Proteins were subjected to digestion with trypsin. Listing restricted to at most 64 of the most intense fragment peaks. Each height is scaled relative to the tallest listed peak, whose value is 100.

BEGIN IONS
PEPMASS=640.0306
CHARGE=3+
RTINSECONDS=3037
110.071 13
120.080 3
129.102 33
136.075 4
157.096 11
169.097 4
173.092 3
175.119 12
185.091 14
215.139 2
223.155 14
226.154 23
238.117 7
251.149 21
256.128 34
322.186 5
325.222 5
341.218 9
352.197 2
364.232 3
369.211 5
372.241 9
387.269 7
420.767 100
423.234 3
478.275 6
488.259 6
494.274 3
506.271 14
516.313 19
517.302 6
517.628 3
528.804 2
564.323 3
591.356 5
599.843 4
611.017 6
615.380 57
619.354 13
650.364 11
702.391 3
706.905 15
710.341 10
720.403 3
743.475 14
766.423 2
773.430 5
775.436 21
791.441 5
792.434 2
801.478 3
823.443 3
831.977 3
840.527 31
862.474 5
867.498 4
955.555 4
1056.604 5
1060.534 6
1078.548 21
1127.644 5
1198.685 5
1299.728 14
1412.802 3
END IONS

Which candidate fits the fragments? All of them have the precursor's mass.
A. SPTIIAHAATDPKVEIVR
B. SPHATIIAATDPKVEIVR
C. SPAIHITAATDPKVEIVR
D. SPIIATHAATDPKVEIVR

Answer: C
Looking at matched b and y ions, we get 23 for A, 23 for B, 31 for C and 23 for D.

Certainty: 99%
Fragment ions: 110.071 imm(H) | 157.096 a2 | 169.097 int. PA | 173.092 int. TA | 175.119 y1 | 185.091 b2 | 215.139 int. IT | 223.155 int. IH-CO | 226.154 int. PK | 238.117 b3-H2O | 251.149 int. IH | 256.128 b3 | 322.186 int. AIH | 325.222 int. PKV | 341.218 a4 | 352.197 int. HIT | 364.232 int. IHI | 369.211 b4 | 372.241 y6²⁺ | 387.269 y3 | 420.767 y7²⁺ | 423.234 int. HITA | 478.275 a5 | 488.259 b5-H2O | 506.271 b5 | 516.313 y4 | 528.804 y9²⁺ | 564.323 y10²⁺ | 591.356 a6 | 599.843 y11²⁺ | 611.017 y17³⁺ | 615.380 y5 | 619.354 b6 | 650.364 y12²⁺ | 702.391 b7-H2O | 706.905 y13²⁺ | 720.403 b7 | 743.475 y6 | 773.430 b8-H2O | 775.436 y14²⁺ | 791.441 b8 | 792.434 b8 isotope | 831.977 y15²⁺ | 840.527 y7 | 862.474 b9 | 867.498 y16²⁺ | 955.555 y8 | 1056.604 y9 | 1060.534 b11-H2O | 1078.548 b11 | 1127.644 y10 | 1198.685 y11 | 1299.728 y12 | 1412.802 y13